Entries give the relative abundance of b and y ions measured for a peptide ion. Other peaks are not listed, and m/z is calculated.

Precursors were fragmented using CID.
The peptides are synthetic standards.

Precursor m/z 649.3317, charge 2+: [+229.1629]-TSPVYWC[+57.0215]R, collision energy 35
<peaks>
    x=331.218 y=24.0 b(1)
    x=335.150 y=5.0 y(2)
    x=418.250 y=37.0 b(2)
    x=440.710 y=2.0 y(6)++
    x=515.303 y=2.0 b(3)
    x=521.229 y=13.0 y(3)
    x=614.371 y=57.0 b(4)
    x=684.292 y=17.0 y(4)
    x=777.434 y=100.0 b(5)
    x=783.361 y=6.0 y(5)
    x=880.413 y=78.0 y(6)
    x=963.514 y=45.0 b(6)
    x=967.445 y=66.0 y(7)
    x=1123.544 y=24.0 b(7)
</peaks>

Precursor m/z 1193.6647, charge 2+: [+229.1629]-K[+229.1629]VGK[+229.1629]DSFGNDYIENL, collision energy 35
<peaks>
    x=587.428 y=14.0 b(1)
    x=651.335 y=3.0 y(5)
    x=686.497 y=5.0 b(2)
    x=725.455 y=5.0 b(7)++
    x=743.518 y=2.0 b(3)
    x=753.966 y=4.0 b(8)++
    x=810.987 y=8.0 b(9)++
    x=822.409 y=1.0 y(12)++
    x=850.920 y=2.0 y(13)++
    x=868.501 y=100.0 b(10)++
    x=937.426 y=2.0 y(8)
    x=950.033 y=33.0 b(11)++
    x=1006.575 y=42.0 b(12)++
    x=1071.096 y=60.0 b(13)++
    x=1084.495 y=2.0 y(9)
    x=1100.776 y=6.0 b(4)
    x=1128.117 y=94.0 b(14)++
    x=1171.527 y=12.0 y(10)
    x=1215.803 y=72.0 b(5)
    x=1302.835 y=3.0 b(6)
    x=1449.903 y=5.0 b(7)
    x=1506.925 y=2.0 b(8)
    x=1620.968 y=2.0 b(9)
    x=1700.833 y=5.0 y(13)
    x=1735.995 y=3.0 b(10)
    x=1799.901 y=4.0 y(14)
</peaks>

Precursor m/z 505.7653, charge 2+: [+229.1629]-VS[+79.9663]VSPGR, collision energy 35
<peaks>
    x=175.119 y=9.0 y(1)
    x=232.140 y=2.0 y(2)
    x=329.239 y=100.0 b(1)
    x=416.225 y=29.0 y(4)
    x=496.237 y=79.0 b(2)
    x=515.294 y=54.0 y(5)
    x=595.305 y=5.0 b(3)
    x=682.292 y=19.0 y(6)
    x=779.390 y=2.0 b(5)
    x=836.412 y=5.0 b(6)
</peaks>

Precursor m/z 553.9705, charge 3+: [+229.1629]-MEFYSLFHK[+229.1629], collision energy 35
<peaks>
    x=257.171 y=49.4 y(2)++
    x=330.705 y=24.7 y(3)++
    x=361.211 y=2.4 b(1)
    x=376.276 y=83.5 y(1)
    x=387.247 y=7.1 y(4)++
    x=430.763 y=7.1 y(5)++
    x=490.253 y=20.0 b(2)
    x=512.295 y=12.9 y(6)++
    x=513.335 y=100.0 y(2)
    x=585.829 y=9.4 y(7)++
    x=637.322 y=21.2 b(3)
    x=642.818 y=17.7 b(8)++
    x=650.350 y=10.6 y(8)++
    x=660.403 y=41.2 y(3)
    x=773.487 y=3.5 y(4)
    x=800.385 y=12.9 b(4)
    x=860.519 y=3.5 y(5)
    x=887.417 y=24.7 b(5)
    x=1000.501 y=30.6 b(6)
    x=1147.570 y=23.5 b(7)
</peaks>

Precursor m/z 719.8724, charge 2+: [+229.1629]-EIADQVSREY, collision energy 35
<peaks>
    x=359.213 y=15.0 b(1)
    x=467.225 y=3.0 y(3)
    x=472.297 y=12.0 b(2)
    x=540.770 y=1.0 y(9)++
    x=543.334 y=10.0 b(3)
    x=554.257 y=5.0 y(4)
    x=564.814 y=27.0 b(8)++
    x=629.335 y=34.0 b(9)++
    x=653.325 y=4.0 y(5)
    x=658.361 y=100.0 b(4)
    x=781.384 y=68.0 y(6)
    x=786.419 y=12.0 b(5)
    x=885.488 y=14.0 b(6)
    x=896.411 y=5.0 y(7)
    x=967.448 y=13.0 y(8)
    x=972.520 y=5.0 b(7)
    x=1080.532 y=12.0 y(9)
</peaks>

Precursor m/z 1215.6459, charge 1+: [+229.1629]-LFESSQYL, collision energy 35
<peaks>
    x=343.254 y=2.0 b(1)
    x=490.323 y=10.0 b(2)
    x=619.365 y=30.0 b(3)
    x=706.397 y=20.0 b(4)
    x=793.429 y=19.0 b(5)
    x=873.399 y=4.0 y(7)
    x=921.488 y=78.0 b(6)
    x=1084.551 y=100.0 b(7)
</peaks>

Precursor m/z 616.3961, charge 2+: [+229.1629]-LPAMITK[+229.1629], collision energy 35
<peaks>
    x=343.254 y=44.0 b(1)
    x=376.276 y=5.0 y(1)
    x=445.273 y=3.0 y(6)++
    x=477.323 y=11.0 y(2)
    x=511.344 y=4.0 b(3)
    x=590.407 y=7.0 y(3)
    x=642.385 y=5.0 b(4)
    x=721.448 y=5.0 y(4)
    x=755.469 y=5.0 b(5)
    x=792.485 y=3.0 y(5)
    x=856.516 y=2.0 b(6)
    x=889.538 y=100.0 y(6)
</peaks>

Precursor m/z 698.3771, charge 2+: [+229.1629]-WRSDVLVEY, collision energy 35
<peaks>
    x=311.124 y=2.0 y(2)
    x=387.708 y=51.0 b(4)++
    x=410.192 y=1.0 y(3)
    x=416.250 y=2.0 b(1)
    x=437.243 y=17.0 b(5)++
    x=493.785 y=49.0 b(6)++
    x=543.319 y=67.0 b(7)++
    x=572.351 y=2.0 b(2)
    x=607.840 y=100.0 b(8)++
    x=622.345 y=2.0 y(5)
    x=659.383 y=1.0 b(3)
    x=774.410 y=16.0 b(4)
    x=873.478 y=8.0 b(5)
    x=980.505 y=2.0 y(8)
    x=986.562 y=22.0 b(6)
    x=1085.630 y=25.0 b(7)
    x=1214.673 y=5.0 b(8)
</peaks>